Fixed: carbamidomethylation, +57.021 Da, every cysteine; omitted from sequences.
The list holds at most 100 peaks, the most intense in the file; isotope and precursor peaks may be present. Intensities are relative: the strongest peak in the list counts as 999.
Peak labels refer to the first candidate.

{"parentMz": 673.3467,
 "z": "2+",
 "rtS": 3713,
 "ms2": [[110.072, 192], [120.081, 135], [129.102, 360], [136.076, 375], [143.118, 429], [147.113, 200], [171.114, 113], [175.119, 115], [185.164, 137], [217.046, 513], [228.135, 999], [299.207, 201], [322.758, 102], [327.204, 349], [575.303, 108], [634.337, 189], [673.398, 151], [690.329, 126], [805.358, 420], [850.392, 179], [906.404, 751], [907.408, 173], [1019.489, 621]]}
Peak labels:
129.10,y1-H2O
143.12,internal GL-CO
147.11,y1
171.11,internal GL
228.14,b3
299.21,a4
327.20,b4
575.30,y5
690.33,y6
805.36,y7
906.40,y8
907.41,y8 isotope
1019.49,y9
Assignment: GGLVLTN[+0.9840]DEDLAK
Confidence: 0.99
Mods: deamidation on N7
Formula: C57H96N14O23
Monoisotopic mass: 1344.6773 Da
Precursor error: +1.2 ppm
Explained intensity: 70%
Protein match: Serine hydroxymethyltransferase (glyA, Q8DU67)
Neutral mass: 1344.679 Da

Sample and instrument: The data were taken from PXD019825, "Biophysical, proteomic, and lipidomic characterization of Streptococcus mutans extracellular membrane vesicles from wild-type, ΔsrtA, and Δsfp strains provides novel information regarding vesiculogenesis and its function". Species: Streptococcus mutans serotype C. The sample: material: cytoplasmic membrane; medium: Terleckyj defined medium; genotype: srtA deletion. Digestion: trypsin. For these measurements the instrument was Q Exactive HF.